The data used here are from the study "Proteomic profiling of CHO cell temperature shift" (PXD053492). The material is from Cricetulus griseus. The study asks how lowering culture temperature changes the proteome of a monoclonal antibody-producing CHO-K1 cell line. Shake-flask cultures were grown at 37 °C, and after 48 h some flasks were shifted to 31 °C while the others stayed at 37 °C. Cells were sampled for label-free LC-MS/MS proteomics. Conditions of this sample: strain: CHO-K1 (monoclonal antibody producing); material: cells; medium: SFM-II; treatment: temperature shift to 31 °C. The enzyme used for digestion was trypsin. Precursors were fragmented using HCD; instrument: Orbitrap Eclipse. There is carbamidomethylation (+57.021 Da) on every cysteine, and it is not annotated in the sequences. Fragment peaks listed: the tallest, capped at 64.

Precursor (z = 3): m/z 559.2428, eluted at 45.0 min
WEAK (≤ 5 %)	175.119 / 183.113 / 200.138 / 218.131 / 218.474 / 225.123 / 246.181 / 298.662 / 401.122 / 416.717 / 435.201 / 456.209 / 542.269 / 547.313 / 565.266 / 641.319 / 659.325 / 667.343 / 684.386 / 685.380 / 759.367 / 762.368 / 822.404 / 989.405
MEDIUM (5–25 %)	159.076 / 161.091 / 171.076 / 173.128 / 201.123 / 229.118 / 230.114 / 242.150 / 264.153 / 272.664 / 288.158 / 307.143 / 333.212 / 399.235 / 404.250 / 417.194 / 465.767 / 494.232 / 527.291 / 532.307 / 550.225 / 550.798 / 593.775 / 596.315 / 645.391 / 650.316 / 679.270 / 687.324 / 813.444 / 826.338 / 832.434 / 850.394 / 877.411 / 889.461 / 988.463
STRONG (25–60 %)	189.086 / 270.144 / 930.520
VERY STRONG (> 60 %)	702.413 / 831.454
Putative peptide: RIEQCYFEDQCK
Confidence in the match: 0.90
Modifications: only the fixed ones; Calculated monoisotopic mass: 1674.7130 Da; Error: -3.8 ppm; Cleavages seen: 8 of 11; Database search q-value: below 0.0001
Annotation: 307.143 -> y2+; 435.201 -> y3+; 550.225 -> y4+; 679.270 -> y5+; 826.338 -> y6+; 989.405 -> y7+; 399.235 -> b3+; 527.291 -> b4+; 264.153 -> b4++; 687.324 -> b5+; 850.394 -> b6+; 659.325 -> a5+
Further peaks fit a co-eluting peptide: STVEGIQASVK/2 at m/z 559.80, with 189.086 -> b2+; 246.181 -> y2+; 333.212 -> y3+; 404.250 -> y4+; 417.194 -> b4+; 532.307 -> y5+; 645.391 -> y6+; 702.413 -> y7+; 831.454 -> y8+; 930.520 -> y9+